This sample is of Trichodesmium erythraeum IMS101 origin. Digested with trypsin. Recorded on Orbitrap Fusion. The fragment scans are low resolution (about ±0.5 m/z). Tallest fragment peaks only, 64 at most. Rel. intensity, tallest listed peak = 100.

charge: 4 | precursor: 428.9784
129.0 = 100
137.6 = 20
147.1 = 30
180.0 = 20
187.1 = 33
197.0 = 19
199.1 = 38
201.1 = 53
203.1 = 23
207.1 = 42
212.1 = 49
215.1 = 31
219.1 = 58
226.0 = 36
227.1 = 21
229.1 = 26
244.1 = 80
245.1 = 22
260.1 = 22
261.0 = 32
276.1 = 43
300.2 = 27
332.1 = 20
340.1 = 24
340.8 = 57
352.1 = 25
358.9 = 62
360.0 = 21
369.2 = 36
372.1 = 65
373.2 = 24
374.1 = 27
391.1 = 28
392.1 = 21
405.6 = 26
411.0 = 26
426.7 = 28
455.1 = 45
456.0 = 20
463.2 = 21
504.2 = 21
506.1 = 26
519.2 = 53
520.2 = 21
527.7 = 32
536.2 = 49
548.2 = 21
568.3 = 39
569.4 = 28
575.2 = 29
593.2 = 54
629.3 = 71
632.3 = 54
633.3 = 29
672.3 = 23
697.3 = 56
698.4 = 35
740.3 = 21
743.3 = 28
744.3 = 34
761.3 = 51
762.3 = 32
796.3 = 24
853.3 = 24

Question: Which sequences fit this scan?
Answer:
1. IKFDDSFVEIM(ox)KPK (0.99)

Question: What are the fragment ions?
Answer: 129.0 (y_1-H2O); 147.1 (y_1); 244.1 (y_2); 260.1 (y_4++); 372.1 (y_3); 373.2 (y_3 isotope); 504.2 (b_4 or y_8++); 519.2 (y_4); 520.2 (y_4 isotope); 548.2 (y_9++); 632.3 (y_5); 633.3 (y_5 isotope); 743.3 (y_6-H2O); 761.3 (y_6); 762.3 (y_6 isotope); 853.3 (b_7)

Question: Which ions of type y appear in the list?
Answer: y1, y2, y3, y4, y5, y6 and y9.

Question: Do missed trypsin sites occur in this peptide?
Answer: The enzyme failed to cut after K2, giving a count of 1.

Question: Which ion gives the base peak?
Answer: At m/z 129.0: y_1-H2O, corresponding to the last residue (K), charge 1+ after loss of water.